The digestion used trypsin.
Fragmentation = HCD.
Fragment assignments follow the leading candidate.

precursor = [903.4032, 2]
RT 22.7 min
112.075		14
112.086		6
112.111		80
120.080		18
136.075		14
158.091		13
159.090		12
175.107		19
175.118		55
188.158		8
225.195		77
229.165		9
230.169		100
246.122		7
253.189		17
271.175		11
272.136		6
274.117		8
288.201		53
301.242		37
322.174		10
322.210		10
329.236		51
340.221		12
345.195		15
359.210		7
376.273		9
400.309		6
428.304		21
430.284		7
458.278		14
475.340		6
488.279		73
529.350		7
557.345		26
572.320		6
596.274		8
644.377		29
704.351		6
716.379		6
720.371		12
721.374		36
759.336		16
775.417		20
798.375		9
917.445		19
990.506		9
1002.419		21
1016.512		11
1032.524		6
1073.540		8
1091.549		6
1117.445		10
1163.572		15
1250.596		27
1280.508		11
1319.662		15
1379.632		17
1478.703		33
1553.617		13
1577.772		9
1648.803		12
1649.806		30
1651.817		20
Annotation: 120.080 = immonium F; 230.169 = cleaved tag; 572.320 = b4; 716.379 = b6; 917.445 = b8; 1016.512 = b9; 1163.572 = b10; 1250.596 = b11; 1379.632 = b12-H2O
Interpretation: (tmt)-AAAEGSSNVFSM(ox)FDQ
Probability: 40%
Other contenders: none close